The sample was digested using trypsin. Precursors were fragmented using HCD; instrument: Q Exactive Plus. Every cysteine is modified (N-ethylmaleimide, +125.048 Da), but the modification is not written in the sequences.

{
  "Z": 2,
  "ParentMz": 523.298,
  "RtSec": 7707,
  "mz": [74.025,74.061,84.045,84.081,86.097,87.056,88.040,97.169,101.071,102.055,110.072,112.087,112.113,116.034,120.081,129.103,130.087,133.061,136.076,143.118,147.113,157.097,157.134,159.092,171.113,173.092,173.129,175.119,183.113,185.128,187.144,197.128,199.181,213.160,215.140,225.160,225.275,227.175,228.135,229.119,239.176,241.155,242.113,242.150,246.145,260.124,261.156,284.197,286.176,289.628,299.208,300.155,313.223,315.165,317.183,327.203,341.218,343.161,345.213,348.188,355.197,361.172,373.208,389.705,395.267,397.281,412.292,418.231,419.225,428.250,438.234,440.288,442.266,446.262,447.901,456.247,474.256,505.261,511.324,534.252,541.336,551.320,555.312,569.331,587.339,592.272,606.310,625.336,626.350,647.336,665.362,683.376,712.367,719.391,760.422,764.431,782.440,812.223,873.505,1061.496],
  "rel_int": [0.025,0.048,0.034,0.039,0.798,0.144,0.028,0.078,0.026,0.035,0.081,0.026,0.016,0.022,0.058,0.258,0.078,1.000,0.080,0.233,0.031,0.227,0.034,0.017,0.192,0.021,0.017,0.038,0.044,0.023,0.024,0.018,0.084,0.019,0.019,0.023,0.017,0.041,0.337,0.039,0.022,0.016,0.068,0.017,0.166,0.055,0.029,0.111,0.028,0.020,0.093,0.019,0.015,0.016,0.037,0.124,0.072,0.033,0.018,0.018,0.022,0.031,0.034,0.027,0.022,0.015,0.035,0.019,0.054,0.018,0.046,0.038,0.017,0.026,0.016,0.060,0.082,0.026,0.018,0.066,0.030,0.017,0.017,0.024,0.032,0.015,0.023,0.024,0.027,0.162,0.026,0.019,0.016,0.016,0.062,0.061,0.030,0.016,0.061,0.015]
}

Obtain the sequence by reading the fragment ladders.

Precursor record: m/z 523.298 | charge 2+ | neutral mass 1044.581 Da.

We read the y series from the C-terminus, starting from water plus a proton (19.018):
y1 133.061: +114.043 = N
y2 246.145: +113.084 = L/I
y3 317.183: +71.038 = A
y4 418.231: +101.048 = T
y5 505.261: +87.030 = S
y6 606.310: +101.049 = T
y7 719.391: +113.081 = L/I
From the end of the y ladder to the whole peptide (MH+): 326.20 = a gap, left open

b series read N-terminus first; origin at a proton (1.007):
b? 157.097: +156.090 = possibly R, or G + V (order not shown)
b? 228.135: +71.038 = A
b? 327.203: +99.068 = V
b? 440.288: +113.085 = L/I
b? 541.336: +101.048 = T

Together the steps give {156.090}AVLTSTALN, with each open stretch written as its mass. I and L are not distinguished.

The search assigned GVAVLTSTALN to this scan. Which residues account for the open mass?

156.090 = GV (calculated 156.090)
Whole peptide: calculated 1044.582 Da, measured 1044.581.

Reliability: confident
Peak labels: 74.061 imm(T); 86.097 imm(L/I); 87.056 imm(N); 116.034 y1-NH3; 129.103 a2; 133.061 y1; 157.097 b2; 157.134 int(AL-CO); 173.092 int(TA); 185.128 int(AL); 187.144 int(LT-CO); 197.128 int(LT-H2O); 213.160 int(VL); 215.140 int(LT); 228.135 b3; 229.119 y2-NH3; 242.113 int(STA-H2O); 246.145 y2; 260.124 int(STA); 286.176 int(TAL); 299.208 a4; 300.155 y3-NH3; 317.183 y3; 327.203 b4; 361.172 int(TSTA); 373.208 int(STAL); 412.292 a5; 418.231 y4; 440.288 b5; 505.261 y5; 541.336 b6; 606.310 y6; 719.391 y7; 782.440 b9-H2O
Probably mixed in: GILLLDASNK (2+), giving 147.113 y1; 171.113 b2; 261.156 y2; 284.197 b3; 348.188 y3; 397.281 b4; 419.225 y4; 534.252 y5; 647.336 y6; 760.422 y7; 873.505 y8